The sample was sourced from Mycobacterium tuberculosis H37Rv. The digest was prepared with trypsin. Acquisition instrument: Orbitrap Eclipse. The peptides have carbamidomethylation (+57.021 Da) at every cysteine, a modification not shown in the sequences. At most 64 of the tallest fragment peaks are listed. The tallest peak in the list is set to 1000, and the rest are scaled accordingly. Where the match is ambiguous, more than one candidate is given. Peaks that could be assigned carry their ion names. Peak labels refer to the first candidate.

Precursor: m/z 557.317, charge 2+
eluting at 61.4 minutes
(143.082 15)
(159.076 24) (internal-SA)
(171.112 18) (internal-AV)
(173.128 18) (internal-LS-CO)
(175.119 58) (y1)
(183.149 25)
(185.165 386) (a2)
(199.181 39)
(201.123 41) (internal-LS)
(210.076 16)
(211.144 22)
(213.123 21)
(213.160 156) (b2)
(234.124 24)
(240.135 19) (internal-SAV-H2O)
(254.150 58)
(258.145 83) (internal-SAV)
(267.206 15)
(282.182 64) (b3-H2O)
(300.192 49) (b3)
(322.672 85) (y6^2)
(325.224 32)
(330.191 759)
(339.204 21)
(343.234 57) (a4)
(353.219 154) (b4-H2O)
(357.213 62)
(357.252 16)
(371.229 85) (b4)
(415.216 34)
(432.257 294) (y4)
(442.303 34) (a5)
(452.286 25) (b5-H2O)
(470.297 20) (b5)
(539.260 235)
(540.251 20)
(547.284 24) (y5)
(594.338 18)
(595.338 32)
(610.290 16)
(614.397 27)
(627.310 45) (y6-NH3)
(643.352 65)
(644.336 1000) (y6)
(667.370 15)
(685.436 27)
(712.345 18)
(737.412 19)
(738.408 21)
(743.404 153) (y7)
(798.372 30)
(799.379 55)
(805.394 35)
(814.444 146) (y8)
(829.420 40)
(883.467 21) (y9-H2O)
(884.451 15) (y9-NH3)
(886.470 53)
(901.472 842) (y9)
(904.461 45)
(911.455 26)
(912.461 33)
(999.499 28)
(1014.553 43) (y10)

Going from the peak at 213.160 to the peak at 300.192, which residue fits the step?
A residue mass of 87.032, that of serine (S), matches the observed gap of 87.032.

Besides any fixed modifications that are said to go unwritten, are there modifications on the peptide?
Nope.

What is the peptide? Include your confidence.
VLSAVPDSGLR [0.99]

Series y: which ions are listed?
y1, y4, y5, y6, y7, y8, y9 and y10.

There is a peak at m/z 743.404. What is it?
m/z 743.404 = y7; the last 7 residues (VPDSGLR), charge 1+.